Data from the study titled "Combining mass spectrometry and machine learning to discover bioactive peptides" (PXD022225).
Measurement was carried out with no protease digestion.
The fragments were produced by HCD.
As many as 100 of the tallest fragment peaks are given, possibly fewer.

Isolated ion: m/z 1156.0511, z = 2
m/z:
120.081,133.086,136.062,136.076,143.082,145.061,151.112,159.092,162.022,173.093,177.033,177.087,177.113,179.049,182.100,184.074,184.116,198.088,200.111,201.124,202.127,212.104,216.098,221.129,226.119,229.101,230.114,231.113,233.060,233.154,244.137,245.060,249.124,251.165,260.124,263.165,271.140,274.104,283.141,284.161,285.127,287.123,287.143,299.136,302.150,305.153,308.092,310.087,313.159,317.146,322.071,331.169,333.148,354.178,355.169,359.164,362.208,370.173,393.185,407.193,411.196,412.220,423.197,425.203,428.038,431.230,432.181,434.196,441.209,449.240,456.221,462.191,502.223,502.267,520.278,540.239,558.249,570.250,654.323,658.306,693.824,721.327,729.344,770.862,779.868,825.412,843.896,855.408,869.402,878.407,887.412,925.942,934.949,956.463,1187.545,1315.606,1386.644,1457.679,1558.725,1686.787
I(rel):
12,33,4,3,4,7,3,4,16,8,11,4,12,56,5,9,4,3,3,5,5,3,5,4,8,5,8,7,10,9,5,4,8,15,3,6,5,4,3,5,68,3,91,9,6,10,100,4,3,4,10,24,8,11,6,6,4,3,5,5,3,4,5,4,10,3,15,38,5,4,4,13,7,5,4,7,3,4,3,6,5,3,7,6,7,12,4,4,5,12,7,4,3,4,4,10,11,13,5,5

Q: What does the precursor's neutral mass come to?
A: 2310.088 Da, where the mass equals 2 times (m/z − 1.00728).

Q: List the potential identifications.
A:
1. AAQGQYVHTGSSGAAATQSLFTAS (confidence 99%)

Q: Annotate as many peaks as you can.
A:
- 120.081: imm(F)
- 136.076: imm(Y)
- 143.082: b2
- 177.087: y2
- 260.124: y3-18
- 271.140: b3
- 407.193: y4-18
- 425.203: y4
- 456.221: b5
- 520.278: y5-18
- 658.306: b14^2
- 693.824: b15^2
- 729.344: b16^2
- 770.862: b17-18^2
- 779.868: b17^2
- 843.896: b18^2
- 855.408: b8
- 878.407: b19-18^2
- 887.412: b19^2
- 934.949: b20-18^2
- 956.463: b9
- 1187.545: b12
- 1315.606: b14
- 1386.644: b15
- 1457.679: b16
- 1558.725: b17
- 1686.787: b18

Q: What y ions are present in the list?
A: y2 and y4.